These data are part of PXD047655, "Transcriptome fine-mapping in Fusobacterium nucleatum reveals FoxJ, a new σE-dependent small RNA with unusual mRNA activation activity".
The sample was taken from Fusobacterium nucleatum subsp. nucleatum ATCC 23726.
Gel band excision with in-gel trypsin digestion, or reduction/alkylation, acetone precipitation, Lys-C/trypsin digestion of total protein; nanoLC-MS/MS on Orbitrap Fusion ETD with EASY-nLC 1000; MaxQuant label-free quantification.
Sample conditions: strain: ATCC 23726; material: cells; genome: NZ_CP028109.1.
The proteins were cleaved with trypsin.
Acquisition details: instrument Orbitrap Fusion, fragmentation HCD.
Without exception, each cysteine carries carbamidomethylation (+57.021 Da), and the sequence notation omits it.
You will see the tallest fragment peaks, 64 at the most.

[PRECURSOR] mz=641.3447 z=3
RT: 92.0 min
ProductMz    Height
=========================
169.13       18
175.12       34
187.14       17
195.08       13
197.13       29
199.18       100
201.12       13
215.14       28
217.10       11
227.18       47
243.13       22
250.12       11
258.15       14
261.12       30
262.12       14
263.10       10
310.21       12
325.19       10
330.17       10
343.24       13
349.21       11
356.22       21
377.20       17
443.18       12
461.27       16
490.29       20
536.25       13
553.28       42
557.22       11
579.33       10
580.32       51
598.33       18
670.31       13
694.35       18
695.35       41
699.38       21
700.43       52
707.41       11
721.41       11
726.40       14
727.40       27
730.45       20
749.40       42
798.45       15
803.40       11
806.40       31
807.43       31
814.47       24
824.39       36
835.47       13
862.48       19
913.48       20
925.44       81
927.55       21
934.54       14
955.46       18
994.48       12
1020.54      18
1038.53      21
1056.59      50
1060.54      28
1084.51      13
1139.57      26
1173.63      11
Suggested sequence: KFNYPVIFDVTHSVQK
Estimated probability: 0.99
PTMs: none
Formula: C91H136N22O24
Calculated monoisotopic mass: 1921.0098 Da
Explained intensity: 22%
Bonds covered: 8 of 15
Taxon: Fusobacterium nucleatum
Observed mass: 1921.012 Da
Interpreted peaks: 580.32: y(5)-H2O, 553.28: b(4), 749.40: b(6), 1060.54: y(9), 699.38: y(6), 913.48: y(8), 862.48: b(7), 598.33: y(5), 461.27: y(4), 798.45: y(7), 258.15: y(2)-NH3, 536.25: b(4)-NH3, 310.21: int PVI, 1173.63: y(10), 721.41: a(6)